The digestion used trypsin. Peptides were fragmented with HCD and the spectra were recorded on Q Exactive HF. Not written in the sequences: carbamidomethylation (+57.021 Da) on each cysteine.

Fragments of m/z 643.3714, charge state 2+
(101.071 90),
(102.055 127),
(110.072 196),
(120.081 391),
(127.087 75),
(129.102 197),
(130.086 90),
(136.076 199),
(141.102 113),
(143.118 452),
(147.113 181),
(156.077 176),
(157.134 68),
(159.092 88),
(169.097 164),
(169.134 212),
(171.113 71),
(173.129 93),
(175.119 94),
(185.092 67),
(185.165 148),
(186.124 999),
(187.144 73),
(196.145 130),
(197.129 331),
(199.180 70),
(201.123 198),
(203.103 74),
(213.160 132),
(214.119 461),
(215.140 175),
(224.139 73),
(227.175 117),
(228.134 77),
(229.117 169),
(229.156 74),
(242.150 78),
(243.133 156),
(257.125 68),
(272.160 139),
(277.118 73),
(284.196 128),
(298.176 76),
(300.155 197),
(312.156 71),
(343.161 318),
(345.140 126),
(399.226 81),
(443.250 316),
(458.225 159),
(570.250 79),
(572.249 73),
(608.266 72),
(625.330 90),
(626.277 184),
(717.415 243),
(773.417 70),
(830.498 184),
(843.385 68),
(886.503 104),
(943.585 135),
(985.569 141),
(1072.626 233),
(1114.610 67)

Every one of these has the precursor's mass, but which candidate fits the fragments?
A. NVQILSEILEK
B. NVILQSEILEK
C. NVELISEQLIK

NVELISEQLIK, option C.

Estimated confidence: 0.99
Peak labels: Imm-Q (101.071) | Imm-E (102.055) | y(1)-H2O (129.102) | y(1)-NH3 (130.086) | y(1) (147.113) | a(2) (186.124) | b(2) (214.119) | b(3) (343.161) | SEQ internal (345.140) | ELIS internal (443.250) | ISEQ internal (458.225) | y(6) (717.415) | y(7) (830.498) | y(8) (943.585) | y(9) (1072.626)